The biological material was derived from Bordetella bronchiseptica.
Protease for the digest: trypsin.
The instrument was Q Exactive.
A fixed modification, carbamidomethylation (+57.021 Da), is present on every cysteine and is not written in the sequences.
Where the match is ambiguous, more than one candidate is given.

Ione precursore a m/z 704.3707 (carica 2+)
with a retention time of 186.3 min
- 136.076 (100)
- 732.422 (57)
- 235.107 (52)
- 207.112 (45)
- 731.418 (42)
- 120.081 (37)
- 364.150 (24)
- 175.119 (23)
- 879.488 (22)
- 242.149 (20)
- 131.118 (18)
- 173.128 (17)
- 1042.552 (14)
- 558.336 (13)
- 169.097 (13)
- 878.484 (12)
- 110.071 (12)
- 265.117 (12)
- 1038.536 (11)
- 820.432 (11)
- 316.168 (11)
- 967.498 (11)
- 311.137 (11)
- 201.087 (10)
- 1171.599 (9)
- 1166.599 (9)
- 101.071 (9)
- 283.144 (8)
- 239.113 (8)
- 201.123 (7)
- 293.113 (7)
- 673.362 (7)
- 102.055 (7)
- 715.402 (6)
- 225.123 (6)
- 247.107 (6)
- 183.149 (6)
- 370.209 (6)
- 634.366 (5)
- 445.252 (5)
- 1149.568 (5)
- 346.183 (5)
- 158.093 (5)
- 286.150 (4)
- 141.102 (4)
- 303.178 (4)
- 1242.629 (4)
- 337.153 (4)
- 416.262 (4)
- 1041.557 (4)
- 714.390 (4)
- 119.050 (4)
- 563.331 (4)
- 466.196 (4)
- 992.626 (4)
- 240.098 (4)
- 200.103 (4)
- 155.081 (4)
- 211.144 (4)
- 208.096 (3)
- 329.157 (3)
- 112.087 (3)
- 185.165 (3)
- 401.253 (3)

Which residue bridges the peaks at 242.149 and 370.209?
Taking the difference yields 128.060, in agreement with glutamine (Q), residue mass 128.059.

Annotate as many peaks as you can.
y1 at 175.12; y3 at 346.18; y4 at 445.25; y5 at 558.34; y6 at 673.36; y7 at 820.43; y8 at 967.50; y9 at 1038.54; y10 at 1166.60; b2 at 242.15; b3 at 370.21; y1-NH3 at 158.09; y3-NH3 at 329.16; y10-NH3 at 1149.57; b2-NH3 at 225.12; immonium Q at 101.07; immonium R-NH3 at 112.09; immonium F at 120.08

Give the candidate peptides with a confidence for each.
LQQAFFDLVNGR
Estimated confidence: very strong
Further peaks fit a co-eluting peptide: YAEYFPAFIQR, 2+, precursor 702.85. Ions: b2 at 235.11; y2 at 303.18; b3 at 364.15; y3 at 416.26; y4 at 563.33; y5 at 634.37; y6 at 731.42; y7 at 878.48; y8 at 1041.56